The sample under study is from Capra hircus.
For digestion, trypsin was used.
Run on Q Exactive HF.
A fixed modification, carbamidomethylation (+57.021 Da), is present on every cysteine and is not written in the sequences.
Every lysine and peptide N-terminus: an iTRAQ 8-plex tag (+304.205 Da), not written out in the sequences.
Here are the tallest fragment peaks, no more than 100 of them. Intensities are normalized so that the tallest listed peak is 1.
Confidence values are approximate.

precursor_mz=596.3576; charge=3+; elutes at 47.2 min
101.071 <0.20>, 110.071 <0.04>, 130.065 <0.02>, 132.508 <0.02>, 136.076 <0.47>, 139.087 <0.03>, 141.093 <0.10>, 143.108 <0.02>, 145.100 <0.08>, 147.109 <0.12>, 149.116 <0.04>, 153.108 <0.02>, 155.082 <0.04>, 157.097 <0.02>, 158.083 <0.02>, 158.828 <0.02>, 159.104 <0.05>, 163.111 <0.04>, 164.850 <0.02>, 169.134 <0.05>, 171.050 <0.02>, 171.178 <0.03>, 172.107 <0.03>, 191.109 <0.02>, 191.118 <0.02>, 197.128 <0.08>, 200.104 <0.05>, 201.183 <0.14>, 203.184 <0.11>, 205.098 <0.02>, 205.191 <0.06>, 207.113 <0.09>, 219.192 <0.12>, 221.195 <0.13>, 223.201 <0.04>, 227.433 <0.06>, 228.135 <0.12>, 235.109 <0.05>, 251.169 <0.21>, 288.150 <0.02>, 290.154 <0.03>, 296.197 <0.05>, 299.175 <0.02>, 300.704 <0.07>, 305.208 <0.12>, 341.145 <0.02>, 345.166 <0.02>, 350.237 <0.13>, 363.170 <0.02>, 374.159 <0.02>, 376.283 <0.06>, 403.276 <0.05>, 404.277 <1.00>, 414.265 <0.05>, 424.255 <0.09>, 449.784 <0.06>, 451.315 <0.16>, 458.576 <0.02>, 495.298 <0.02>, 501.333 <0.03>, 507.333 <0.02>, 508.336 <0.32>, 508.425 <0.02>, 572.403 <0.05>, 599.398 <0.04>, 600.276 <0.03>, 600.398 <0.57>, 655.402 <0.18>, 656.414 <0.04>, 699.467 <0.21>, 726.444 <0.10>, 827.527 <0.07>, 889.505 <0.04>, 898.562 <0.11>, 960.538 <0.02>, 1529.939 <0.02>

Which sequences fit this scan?
VPVVQAYAFGK
Estimated confidence: 99%
Runners-up: nothing close

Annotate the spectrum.
Q immonium = 101.071 | Y immonium = 136.076 | int(PV-CO) = 169.134 | int(QA-CO) = 172.107 | int(PV) = 197.128 | int(QA) = 200.104 | int(FG) = 205.098 | int(AY-CO) = 207.113 | int(VQ) = 228.135 | int(AY) = 235.109 | int(PVV) = 296.197 | a(1) = 376.283 | b(1) = 404.277 | int(PVVQ) = 424.255 | y(1) = 451.315 | b(2) = 501.333 | y(2) = 508.336 | a(3) = 572.403 | b(3) = 600.398 | y(3) = 655.402 | b(4) = 699.467 | y(4) = 726.444 | b(5) = 827.527 | y(5) = 889.505 | b(6) = 898.562 | y(6) = 960.538

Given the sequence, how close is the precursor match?
The mass error is -5.2 ppm, as the calculated m/z is 596.3607.

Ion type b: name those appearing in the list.
b1, b2, b3, b4, b5 and b6.

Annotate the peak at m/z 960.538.
m/z 960.538 is assigned as y(6), that is, the last 6 residues (AYAFGK), charge 1+.

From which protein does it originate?
5'-nucleotidase (NT5E, A0A452E4U4), residues 275 to 285 (shared; other genes: 3).